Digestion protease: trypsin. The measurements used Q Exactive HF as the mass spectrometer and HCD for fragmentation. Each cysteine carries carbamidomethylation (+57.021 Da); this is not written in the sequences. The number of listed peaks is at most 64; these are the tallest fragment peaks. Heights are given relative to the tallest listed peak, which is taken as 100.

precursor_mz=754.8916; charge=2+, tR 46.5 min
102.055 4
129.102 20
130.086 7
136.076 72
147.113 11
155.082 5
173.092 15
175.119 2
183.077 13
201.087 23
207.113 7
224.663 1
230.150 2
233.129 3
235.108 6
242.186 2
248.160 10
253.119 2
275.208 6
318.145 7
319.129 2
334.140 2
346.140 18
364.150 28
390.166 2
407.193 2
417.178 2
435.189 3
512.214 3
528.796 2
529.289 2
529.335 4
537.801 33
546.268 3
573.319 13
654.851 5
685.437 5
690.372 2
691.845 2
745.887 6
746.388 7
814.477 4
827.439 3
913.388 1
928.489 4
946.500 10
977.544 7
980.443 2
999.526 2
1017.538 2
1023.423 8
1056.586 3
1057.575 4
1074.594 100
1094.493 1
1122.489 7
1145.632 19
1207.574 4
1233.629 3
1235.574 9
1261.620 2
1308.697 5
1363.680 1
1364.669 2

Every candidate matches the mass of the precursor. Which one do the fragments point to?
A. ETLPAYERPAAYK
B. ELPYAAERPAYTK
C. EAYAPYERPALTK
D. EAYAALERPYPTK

C = EAYAPYERPALTK. A count of matched b and y ions gives 2 for A, 4 for B, 18 for C and 13 for D.

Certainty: 99%
Assignments: 102.055 a1, 129.102 y1-18, 130.086 y1-17, 136.076 immonium Y, 147.113 y1, 173.092 a2, 183.077 b2-18, 201.087 b2, 207.113 internal-AY-28, 230.150 y2-18, 235.108 internal-AY, 248.160 y2, 346.140 b3-18, 364.150 b3, 390.166 internal-PYE, 407.193 a4, 417.178 b4-18, 435.189 b4, 528.796 y9-18(2+), 529.289 y9-17(2+), 529.335 y5, 537.801 y9(2+), 546.268 internal-PYER, 573.319 y10(2+), 654.851 y11(2+), 685.437 y6, 690.372 y12(2+), 745.887 precursor-18(2+), 746.388 precursor-18(2+) isotope, 814.477 y7, 977.544 y8, 980.443 b8, 1056.586 y9-18, 1057.575 y9-17, 1074.594 y9, 1145.632 y10, 1233.629 a11, 1261.620 b11, 1308.697 y11